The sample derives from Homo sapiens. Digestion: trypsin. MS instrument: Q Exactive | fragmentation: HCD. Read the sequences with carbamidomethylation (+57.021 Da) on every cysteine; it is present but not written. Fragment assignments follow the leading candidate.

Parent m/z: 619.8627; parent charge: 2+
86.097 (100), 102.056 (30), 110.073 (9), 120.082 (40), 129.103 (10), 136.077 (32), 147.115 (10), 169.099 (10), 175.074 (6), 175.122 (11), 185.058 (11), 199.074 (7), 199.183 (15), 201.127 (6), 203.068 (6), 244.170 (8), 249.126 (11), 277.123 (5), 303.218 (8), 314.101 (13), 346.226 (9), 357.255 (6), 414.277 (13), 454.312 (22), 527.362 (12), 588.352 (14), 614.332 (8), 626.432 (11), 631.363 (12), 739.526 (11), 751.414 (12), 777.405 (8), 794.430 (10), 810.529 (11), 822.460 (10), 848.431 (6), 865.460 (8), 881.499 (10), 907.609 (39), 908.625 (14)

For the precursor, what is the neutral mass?
1237.711 Da [(m/z − 1.00728) × 2].

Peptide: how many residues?
12 residues long.

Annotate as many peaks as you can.
- y1 +K, 147.115
- y3 +PL, 357.255
- y4 +G, 414.277
- y5 +L, 527.362
- y6 +V, 626.432
- y9 +PAL, 907.609
- y9 2+, 454.312
- b2 +DS, 203.068
- y1-H2O, 129.103
- b2-H2O, 185.058
- b3-H2O, 314.101
- a2, 175.074
- int PA, 169.099
- imm L/I, 86.097
- imm E, 102.056

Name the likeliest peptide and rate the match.
- DSEPALVLGPLK	99%

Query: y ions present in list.
y1, y3, y4, y5, y6 and y9.